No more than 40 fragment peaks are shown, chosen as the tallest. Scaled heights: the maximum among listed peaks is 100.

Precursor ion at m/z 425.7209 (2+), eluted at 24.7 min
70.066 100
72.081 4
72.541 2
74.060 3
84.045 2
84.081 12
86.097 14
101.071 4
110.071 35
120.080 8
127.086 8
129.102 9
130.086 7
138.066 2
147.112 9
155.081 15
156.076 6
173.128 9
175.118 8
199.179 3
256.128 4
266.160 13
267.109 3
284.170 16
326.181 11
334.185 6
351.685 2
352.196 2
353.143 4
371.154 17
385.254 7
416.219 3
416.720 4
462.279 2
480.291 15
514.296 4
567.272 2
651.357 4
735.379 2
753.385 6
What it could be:
1. PGTDPVHK - very strong, 99%
Molecular formula: C37H59N11O12
Mass error: -8.5 ppm
Intensity explained: 75%
Cleavages seen: 6 of 7
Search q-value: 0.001
From protein: ATP-dependent zinc metalloprotease FtsH (ftsH, A0A0K2GB75)
Protein's organism: Nitrospira moscoviensis
Observed mass: 849.427 Da
Order not shown by the fragments: P5-V6
Fragment assignments:
  147.11 y1 +K
  284.17 y2 +H
  480.29 y4 +PV
  753.39 y7 +GTD
  155.08 b2 +PG
  256.13 b3 +T
  371.15 b4 +D
  567.27 b6 +PV
  129.10 y1-H2O
  130.09 y1-NH3
  266.16 y2-H2O
  462.28 y4-H2O
  735.38 y7-H2O
  353.14 b4-H2O
  127.09 a2
  416.72 p-H2O++
  334.19 int(PVH)
  70.07 immonium P
  72.08 immonium V
  74.06 immonium T
  84.08 immonium K-NH3
  110.07 immonium H

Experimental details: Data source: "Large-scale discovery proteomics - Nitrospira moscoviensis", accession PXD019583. The sample was sourced from Nitrospira moscoviensis. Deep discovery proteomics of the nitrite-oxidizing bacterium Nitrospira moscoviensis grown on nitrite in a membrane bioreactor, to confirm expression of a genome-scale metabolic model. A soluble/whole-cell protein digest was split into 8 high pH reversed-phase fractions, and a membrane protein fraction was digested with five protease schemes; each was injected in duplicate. Sample details: run type: fraction series; strain: M-1; genome: NZ_CP011801.1; material: cells; medium: NOB mineral salts medium with nitrite; setting: membrane bioreactor, steady state; extract: soluble protein fraction, high pH reversed-phase fractionated; fraction: high pH fraction 4. Cleavage enzyme: trypsin. The instrument used was Q Exactive.